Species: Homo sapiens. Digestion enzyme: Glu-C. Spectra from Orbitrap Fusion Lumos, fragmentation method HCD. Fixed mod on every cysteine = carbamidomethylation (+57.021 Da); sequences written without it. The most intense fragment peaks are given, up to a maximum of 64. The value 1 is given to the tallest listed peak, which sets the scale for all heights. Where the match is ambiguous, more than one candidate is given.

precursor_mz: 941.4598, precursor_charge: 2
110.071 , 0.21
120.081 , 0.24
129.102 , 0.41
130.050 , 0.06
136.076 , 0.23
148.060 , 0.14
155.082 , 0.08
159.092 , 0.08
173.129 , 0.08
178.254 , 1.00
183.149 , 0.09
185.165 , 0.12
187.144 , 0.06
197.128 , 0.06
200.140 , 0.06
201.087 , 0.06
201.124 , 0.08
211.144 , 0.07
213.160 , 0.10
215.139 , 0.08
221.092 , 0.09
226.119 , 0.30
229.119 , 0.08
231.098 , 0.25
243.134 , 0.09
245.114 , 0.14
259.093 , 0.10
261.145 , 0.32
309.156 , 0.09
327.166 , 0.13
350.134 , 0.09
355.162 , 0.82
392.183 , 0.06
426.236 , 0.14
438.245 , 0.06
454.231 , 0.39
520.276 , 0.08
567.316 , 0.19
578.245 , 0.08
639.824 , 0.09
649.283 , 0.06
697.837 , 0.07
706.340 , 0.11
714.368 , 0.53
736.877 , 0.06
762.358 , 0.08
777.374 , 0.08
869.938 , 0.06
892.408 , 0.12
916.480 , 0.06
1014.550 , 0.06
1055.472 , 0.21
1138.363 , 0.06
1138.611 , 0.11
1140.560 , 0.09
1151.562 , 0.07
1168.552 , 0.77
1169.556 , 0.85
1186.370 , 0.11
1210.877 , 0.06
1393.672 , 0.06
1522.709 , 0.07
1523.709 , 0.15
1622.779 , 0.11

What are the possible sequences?
YGELDAKDYIPGAEVLE (high, 99%)

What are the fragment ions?
130.050,y1-H2O
136.076,imm Y
148.060,y1
221.092,b2
226.119,internal PGA
243.134,y2-H2O
261.145,y2
350.134,b3
355.162,internal PGAE
392.183,internal DYI
454.231,internal PGAEV
520.276,internal KDYI
567.316,internal PGAEVL
578.245,b5
649.283,b6
714.368,y7
777.374,b7
892.408,b8
1055.472,b9
1140.560,a10
1168.552,b10
1169.556,b10 isotope
1393.672,b13
1522.709,b14

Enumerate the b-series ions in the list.
b2, b3, b5, b6, b7, b8, b9, b10, b13 and b14.

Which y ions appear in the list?
y1, y2 and y7.